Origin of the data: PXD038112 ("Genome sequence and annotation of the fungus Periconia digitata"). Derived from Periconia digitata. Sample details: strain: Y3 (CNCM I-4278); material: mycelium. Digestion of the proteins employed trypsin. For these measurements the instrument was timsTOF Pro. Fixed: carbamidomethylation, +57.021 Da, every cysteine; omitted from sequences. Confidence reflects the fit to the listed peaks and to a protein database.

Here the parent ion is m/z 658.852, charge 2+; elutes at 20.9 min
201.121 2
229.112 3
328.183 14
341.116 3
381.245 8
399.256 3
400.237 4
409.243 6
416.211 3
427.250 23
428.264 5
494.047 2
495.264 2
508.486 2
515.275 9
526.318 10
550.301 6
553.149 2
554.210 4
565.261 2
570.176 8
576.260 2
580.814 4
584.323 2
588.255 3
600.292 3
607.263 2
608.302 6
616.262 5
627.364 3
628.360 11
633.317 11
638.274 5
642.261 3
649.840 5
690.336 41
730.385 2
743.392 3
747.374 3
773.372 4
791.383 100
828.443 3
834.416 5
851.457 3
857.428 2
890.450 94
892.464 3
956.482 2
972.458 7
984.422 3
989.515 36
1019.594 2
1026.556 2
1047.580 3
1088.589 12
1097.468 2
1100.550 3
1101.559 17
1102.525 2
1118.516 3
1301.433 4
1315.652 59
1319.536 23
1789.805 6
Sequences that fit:
- LDVVVSNAGWTR [90%]
Modifications: none
Elemental formula: C58H93N17O18
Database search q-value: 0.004
Measured neutral mass: 1315.689 Da
Assignments: 201.121: a2 | 328.183: b3 | 409.243: b4-H2O | 427.250: b4 | 495.264: y9++ | 526.318: b5 | 649.840: p-H2O++ | 773.372: y7-H2O | 791.383: y7 | 890.450: y8 | 989.515: y9 | 1088.589: y10